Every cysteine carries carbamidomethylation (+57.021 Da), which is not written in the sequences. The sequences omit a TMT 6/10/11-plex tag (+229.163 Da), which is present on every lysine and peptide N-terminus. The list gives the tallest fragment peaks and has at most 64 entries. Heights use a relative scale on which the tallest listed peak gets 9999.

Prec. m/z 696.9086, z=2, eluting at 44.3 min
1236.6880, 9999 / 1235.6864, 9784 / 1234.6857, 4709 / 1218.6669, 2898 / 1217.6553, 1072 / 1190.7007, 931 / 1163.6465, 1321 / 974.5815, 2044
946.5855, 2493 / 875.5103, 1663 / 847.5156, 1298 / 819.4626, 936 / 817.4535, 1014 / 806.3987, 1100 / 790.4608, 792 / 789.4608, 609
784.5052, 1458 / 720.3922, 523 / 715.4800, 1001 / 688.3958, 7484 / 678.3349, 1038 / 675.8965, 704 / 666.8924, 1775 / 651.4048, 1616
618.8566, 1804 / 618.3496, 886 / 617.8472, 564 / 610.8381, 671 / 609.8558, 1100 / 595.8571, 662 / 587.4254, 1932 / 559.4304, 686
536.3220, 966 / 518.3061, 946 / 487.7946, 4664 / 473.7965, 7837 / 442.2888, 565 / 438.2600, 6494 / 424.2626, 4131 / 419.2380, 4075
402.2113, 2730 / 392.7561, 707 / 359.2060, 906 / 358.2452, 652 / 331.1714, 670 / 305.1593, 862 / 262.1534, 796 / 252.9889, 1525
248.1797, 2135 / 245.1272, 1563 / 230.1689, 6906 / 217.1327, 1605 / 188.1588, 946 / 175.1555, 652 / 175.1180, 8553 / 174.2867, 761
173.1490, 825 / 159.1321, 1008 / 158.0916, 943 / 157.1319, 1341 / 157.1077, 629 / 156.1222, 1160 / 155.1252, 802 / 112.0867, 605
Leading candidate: KQCVPFR [firm]
PTMs: only the fixed ones
Elemental formula: C57[13C]8H107N15[15N]2O14S
Monoisotopic mass: 1391.8113 Da
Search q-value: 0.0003
Order not shown by the fragments: none
Identified fragments:
175.1180	y1 +R
419.2380	y3 +PF
518.3061	y4 +V
678.3349	y5 +C
806.3987	y6 +Q
587.4254	b1 +K
715.4800	b2 +Q
875.5103	b3 +C
974.5815	b4 +V
487.7946	b4^2
536.3220	b5^2 +P
609.8558	b6^2 +F
157.1077	y1-H2O
158.0916	y1-NH3
305.1593	y2-NH3
402.2113	y3-NH3
559.4304	a1
847.5156	a3
946.5855	a4
688.3958	prec-NH3^2
112.0867	immonium R-NH3
230.1689	intact tag

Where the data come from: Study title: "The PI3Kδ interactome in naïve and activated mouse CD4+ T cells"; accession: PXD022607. The specimen is from Mus musculus. Sample conditions: material: CD4+ T cell blasts; extract: streptavidin affinity purification; mixed: p110δ-AviTag vs control pull-down, unstimulated vs TCR-stimulated. Digestion: trypsin. The peptide ions were fragmented by HCD; the mass spectrometer was Q Exactive Plus.